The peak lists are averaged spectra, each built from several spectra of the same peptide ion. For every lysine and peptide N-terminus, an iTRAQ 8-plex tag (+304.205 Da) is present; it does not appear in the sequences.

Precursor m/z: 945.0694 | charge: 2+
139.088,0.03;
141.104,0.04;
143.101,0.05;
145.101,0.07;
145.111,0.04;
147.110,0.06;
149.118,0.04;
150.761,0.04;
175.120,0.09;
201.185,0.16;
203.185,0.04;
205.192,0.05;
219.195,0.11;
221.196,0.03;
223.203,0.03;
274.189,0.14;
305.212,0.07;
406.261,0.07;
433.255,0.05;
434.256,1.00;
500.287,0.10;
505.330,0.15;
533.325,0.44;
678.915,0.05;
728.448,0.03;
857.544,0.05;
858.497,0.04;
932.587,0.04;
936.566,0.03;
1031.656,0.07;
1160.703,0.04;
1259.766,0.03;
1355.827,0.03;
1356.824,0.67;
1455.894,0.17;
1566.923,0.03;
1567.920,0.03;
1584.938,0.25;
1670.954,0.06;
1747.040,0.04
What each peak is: 175.120 = y1 +R, 274.189 = y2 +V, 500.287 = y4 +PE, 932.587 = y5 +K, 1031.656 = y6 +V, 1160.703 = y7 +E, 1259.766 = y8 +V, 1356.824 = y9 +P, 678.915 = y9²⁺, 1455.894 = y10 +V, 728.448 = y10²⁺, 434.256 = b1 +E, 533.325 = b2 +V, 858.497 = b5 +PVE, 406.261 = a1, 505.330 = a2, 936.566 = precursor-NH3²⁺, 857.544 = int(PVEVK), 305.212 = tag ion
Proposed sequence: EVPVEVKPEVR
Estimated confidence: 0.99
Close rivals: nothing close
Calculated monoisotopic mass: 1888.1243 Da; Explained intensity: 72%; Bonds covered: 9 of 10; Source protein: Autonomous glycyl radical cofactor (grcA, P68066); Protein positions: 56-66; Organism: Escherichia coli

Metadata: The specimen is from Escherichia coli. Fragmentation method: HCD.